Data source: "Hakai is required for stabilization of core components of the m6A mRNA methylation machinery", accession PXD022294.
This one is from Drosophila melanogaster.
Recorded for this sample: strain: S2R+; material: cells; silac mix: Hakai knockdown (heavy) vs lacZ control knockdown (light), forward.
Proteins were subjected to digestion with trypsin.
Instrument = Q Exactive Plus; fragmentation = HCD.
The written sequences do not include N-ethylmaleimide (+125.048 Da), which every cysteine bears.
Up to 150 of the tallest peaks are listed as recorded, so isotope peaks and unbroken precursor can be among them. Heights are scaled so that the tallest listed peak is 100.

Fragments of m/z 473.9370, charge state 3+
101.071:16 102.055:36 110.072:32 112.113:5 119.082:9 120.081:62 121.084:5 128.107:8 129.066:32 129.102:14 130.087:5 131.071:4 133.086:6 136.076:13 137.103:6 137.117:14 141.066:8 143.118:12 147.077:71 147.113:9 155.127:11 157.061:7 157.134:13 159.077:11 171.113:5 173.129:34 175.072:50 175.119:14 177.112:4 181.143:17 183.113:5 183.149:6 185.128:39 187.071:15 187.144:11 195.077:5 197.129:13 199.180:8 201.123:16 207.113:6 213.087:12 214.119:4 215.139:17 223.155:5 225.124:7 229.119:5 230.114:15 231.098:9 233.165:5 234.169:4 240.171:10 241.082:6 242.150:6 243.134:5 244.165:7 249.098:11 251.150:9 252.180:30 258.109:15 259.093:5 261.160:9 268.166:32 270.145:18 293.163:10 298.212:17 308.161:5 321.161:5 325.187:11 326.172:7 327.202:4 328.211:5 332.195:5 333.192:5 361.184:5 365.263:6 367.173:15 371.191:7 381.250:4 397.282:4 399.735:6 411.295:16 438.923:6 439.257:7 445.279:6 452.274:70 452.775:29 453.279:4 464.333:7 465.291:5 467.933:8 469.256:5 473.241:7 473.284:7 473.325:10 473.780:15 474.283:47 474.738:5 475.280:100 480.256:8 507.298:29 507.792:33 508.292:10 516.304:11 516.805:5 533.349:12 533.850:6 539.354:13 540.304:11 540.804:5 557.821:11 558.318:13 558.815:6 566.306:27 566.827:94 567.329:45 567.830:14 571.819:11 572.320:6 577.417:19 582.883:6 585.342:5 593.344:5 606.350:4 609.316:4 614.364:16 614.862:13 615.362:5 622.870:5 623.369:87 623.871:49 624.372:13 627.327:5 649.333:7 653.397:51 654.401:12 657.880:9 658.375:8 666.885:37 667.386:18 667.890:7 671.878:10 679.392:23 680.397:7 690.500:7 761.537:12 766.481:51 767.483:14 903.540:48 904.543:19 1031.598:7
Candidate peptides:
1. SSLTQHLNQLLR[Label:13C(6)15N(4)] [99%]
PTMs: a heavy SILAC label on R12
Calculated monoisotopic mass: 1418.7869 Da
Precursor error: +1.6 ppm
Cleavages seen: 11 of 11
From protein: General transcription factor IIH subunit 1 (Tfb1, Q960E8)
Residues: 556-567
Neutral mass: 1418.789 Da
Residues the ladder does not order: none
Interpreted peaks: 566.827 -> y9 2+ | 623.369 -> y10 2+ | 147.077 -> a2 | 452.274 -> y7 2+ | 653.397 -> y5 | 766.481 -> y6 | 175.072 -> b2 | 623.871 -> y10 2+ 13C | 903.540 -> y7 | 567.329 -> y9 2+ 13C | 185.128 -> y1 | 666.885 -> y11 2+ | 173.129 -> internal-SL-CO | 507.792 -> y8-NH3 2+ | 110.072 -> Imm-H | 452.775 -> y7 2+ 13C | 904.543 -> y7 13C | 667.386 -> y11 2+ 13C | 270.145 -> b3-H2O | 298.212 -> y2 | 215.139 -> internal-LT | 101.071 -> Imm-Q | 201.123 -> internal-SL | 411.295 -> y3 | 614.364 -> y10-H2O 2+ | 367.173 -> internal-TQH | 230.114 -> internal-TQ | 567.830 -> y9 2+ 13C2 | 767.483 -> y6 13C | 614.862 -> y10-H2O 2+ 13C | 539.354 -> y4 | 624.372 -> y10 2+ 13C2 | 197.129 -> internal-LT-H2O | 558.318 -> y9-NH3 2+ | 654.401 -> y5 13C | 557.821 -> y9-H2O 2+ | 187.144 -> internal-LT-CO | 516.304 -> y8 2+ | 508.292 -> y8-NH3 2+ 13C | 657.880 -> y11-H2O 2+ | 251.150 -> internal-HL | 467.933 -> prec-H2O 3+ | 480.256 -> internal-LTQH | 667.890 -> y11 2+ 13C2 | 371.191 -> b4-H2O | 157.061 -> b2-H2O | 1031.598 -> y8 | 242.150 -> internal-QL | 558.815 -> y9-NH3 2+ 13C | 615.362 -> y10-H2O 2+ 13C2 | 183.113 -> internal-SL-H2O | 516.805 -> y8 2+ 13C | 223.155 -> internal-HL-CO | 327.202 -> y5 2+ | 453.279 -> y7 2+ 13C2